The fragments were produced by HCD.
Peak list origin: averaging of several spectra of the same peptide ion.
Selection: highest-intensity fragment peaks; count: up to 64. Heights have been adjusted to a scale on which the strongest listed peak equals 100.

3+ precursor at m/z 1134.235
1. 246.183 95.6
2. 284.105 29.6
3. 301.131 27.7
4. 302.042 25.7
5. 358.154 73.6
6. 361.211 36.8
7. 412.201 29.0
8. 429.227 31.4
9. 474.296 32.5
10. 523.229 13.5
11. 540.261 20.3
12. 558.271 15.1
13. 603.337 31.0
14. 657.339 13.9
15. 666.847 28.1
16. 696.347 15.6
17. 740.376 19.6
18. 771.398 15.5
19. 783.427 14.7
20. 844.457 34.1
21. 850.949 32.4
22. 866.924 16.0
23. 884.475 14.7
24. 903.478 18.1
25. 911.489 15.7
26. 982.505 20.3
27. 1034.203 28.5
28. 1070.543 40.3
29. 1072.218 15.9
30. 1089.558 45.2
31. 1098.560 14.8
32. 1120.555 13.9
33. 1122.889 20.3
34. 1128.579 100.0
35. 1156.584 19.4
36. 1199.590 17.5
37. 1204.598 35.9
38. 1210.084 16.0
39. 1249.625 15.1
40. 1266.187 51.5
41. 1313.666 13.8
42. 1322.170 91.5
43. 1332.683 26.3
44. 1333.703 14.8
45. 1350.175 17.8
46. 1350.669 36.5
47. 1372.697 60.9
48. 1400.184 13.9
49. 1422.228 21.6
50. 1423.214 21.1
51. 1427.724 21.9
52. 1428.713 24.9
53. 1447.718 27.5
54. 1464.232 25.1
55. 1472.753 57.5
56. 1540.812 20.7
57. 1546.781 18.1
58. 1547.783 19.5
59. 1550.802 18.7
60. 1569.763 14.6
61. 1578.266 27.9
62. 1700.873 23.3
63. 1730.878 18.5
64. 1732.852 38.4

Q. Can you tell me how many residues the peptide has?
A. 30 residues in total.

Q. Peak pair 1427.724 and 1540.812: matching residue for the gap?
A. Peak-to-peak difference 113.088; matches leucine or isoleucine (L/I), residue mass 113.084.

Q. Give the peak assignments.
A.
246.18  y2
361.21  y3
474.30  y4
603.34  y5
903.48  y8
1089.56  y9
1204.60  y10
1332.68  y11
666.85  y11(2+)
1447.72  y12
1546.78  y13
1732.85  y15
866.92  y15(2+)
1322.17  y23(2+)
1372.70  y24(2+)
1422.23  y25(2+)
1472.75  y26(2+)
1550.80  y28(2+)
1034.20  y28(3+)
1072.22  y29(3+)
301.13  b2
358.15  b3
558.27  b5
657.34  b6
1098.56  b10
1427.72  b13
1540.81  b14
1156.58  b21(2+)
1249.63  b22(2+)
1350.18  b24(2+)
1464.23  b26(2+)
1578.27  b28(2+)
1313.67  y23-NH3(2+)
284.11  b2-NH3
540.26  b5-H2O
740.38  b7-H2O
1569.76  b28-NH3(2+)
1128.58  precursor-NH3(3+)
1700.87  precursor(2+)
1333.70  y11 isotope
1350.67  b24(2+) isotope
1428.71  b13 isotope
1547.78  y13 isotope

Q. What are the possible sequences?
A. WNGVTVTPKDTVEIQGEVDKDWNSVEIDVK
Estimated probability: 99%